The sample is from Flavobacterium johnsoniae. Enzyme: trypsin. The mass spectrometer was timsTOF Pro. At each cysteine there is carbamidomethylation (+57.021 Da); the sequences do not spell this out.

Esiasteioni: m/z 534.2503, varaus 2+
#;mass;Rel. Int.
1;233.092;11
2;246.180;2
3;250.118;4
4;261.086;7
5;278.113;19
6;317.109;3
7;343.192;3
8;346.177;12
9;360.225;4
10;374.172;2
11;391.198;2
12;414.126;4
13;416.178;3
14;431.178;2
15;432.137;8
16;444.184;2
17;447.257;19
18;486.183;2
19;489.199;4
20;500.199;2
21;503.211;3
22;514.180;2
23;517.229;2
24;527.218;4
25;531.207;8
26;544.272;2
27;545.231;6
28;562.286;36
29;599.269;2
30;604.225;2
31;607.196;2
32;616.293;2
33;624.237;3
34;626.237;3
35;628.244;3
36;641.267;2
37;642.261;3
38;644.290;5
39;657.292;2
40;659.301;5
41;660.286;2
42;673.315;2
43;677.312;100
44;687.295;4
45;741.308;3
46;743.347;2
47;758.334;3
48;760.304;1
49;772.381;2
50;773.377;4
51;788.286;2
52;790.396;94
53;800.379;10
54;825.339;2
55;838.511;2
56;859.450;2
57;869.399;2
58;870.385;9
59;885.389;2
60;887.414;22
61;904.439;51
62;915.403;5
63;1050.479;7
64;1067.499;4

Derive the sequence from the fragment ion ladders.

A neutral mass of 1066.486 Da follows from the precursor at m/z 534.2503 with charge 2+.

y ladder, read from the C-terminal end, beginning with water plus a proton (19.018):
y2 246.180: +227.162 = a mass that would fit K + V
y3 360.225: +114.045 = N
y4 447.257: +87.032 = S
y5 562.286: +115.029 = D
y6 677.312: +115.026 = D
y7 790.396: +113.084 = L/I
y8 904.439: +114.043 = N
From the last y ion to the whole peptide (MH+): 163.05 = Y

Reading the b ions from the N-terminus, with a proton (1.007) as the start:
b2 278.113: +277.106 = a mass that would fit N + Y
b3 391.198: +113.085 = L/I

Result: YNLDDSN(227.162 Da), incomplete where a mass is shown. Each L may be isoleucine.

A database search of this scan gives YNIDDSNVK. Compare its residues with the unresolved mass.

227.162 Da is VK, whose residues add up to 227.163.
Its calculated mass is 1066.493 Da, and the precursor gives 1066.486.

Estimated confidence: 99%
Fragment ions: 246.180: y2, 360.225: y3, 447.257: y4, 562.286: y5, 677.312: y6, 790.396: y7, 904.439: y8, 278.113: b2, 391.198: b3, 544.272: y5-H2O, 659.301: y6-H2O, 660.286: y6-NH3, 772.381: y7-H2O, 887.414: y8-NH3, 261.086: b2-NH3, 374.172: b3-NH3, 489.199: b4-NH3, 604.225: b5-NH3, 250.118: a2, 1067.499: p, 317.109: int(DSN), 416.178: int(DSNV), 431.178: int(IDDS), 432.137: int(DDSN)